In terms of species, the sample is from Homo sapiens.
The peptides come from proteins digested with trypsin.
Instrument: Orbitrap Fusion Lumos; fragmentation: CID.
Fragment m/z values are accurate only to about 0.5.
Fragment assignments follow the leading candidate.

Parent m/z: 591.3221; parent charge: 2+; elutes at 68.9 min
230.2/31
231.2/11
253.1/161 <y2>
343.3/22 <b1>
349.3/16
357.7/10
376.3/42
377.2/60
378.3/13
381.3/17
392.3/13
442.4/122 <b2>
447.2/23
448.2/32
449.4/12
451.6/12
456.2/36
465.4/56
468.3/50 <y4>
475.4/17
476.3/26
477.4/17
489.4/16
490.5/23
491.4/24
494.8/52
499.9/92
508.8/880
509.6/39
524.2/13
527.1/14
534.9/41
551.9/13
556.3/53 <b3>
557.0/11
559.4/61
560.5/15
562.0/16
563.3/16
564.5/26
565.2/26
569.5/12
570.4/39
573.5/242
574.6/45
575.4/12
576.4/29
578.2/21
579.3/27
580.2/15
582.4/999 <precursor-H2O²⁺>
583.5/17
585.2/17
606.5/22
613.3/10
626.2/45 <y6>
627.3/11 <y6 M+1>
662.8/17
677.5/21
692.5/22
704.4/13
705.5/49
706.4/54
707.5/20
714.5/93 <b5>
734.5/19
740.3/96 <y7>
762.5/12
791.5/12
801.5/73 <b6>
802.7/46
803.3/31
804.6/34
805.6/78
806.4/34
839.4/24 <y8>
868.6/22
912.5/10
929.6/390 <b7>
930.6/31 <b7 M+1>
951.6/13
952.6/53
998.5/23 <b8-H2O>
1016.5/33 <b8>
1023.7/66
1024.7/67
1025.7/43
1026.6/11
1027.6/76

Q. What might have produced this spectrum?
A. (tmt)-LVNGTSQSF
Chance of being right: 99%

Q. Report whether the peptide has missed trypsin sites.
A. There are none.

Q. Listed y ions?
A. y2, y4, y6, y7 and y8.

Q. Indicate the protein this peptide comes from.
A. Focal adhesion kinase 1 (PTK2, Q05397), residues 350 to 358.